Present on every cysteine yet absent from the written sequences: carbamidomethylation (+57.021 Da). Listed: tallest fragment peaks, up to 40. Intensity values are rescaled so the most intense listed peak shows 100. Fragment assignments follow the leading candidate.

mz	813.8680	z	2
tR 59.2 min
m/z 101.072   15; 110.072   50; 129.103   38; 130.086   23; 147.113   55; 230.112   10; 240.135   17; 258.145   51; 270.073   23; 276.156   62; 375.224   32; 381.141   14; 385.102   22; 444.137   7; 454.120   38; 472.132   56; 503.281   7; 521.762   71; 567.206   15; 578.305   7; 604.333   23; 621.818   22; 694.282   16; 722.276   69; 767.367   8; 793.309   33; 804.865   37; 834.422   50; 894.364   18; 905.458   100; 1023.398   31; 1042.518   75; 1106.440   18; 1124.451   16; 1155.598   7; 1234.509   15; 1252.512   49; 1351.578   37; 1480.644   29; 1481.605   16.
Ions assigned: 147.113 is y1, 276.156 is y2, 375.224 is y3, 503.281 is y4, 604.333 is y5, 834.422 is y7, 905.458 is y8, 1042.518 is y9, 521.762 is y9(2+), 1155.598 is y10, 578.305 is y10(2+), 621.818 is y11(2+), 270.073 is b3, 385.102 is b4, 472.132 is b5, 722.276 is b7, 793.309 is b8, 894.364 is b9, 1023.398 is b10, 1124.451 is b11, 1252.512 is b12, 1351.578 is b13, 129.103 is y1-H2O, 130.086 is y1-NH3, 258.145 is y2-H2O, 454.120 is b5-H2O, 567.206 is b6-H2O, 1106.440 is b11-H2O, 1234.509 is b12-H2O, 444.137 is a5, 694.282 is a7, 804.865 is precursor-H2O(2+), 230.112 is int TQ, 101.072 is immonium Q, 110.072 is immonium H
Putative IDs:
#1 DN(-17.03)GDSLHATETQVEK (70%)
#2 something else (30%)

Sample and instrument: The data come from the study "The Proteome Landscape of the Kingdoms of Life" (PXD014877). Automated in-StageTip (PreOmics iST) lysis, reduction and alkylation at 95 °C, trypsin/LysC digestion; eukaryotic peptides fractionated into 8 high-pH reversed-phase fractions; nanoLC on uPAC micropillar columns, label-free DDA on Q Exactive HF-X. Sample details: organism: Gallus gallus; fraction: high-pH fraction 7. Enzyme used for proteolysis: trypsin. Method used for fragmentation: HCD.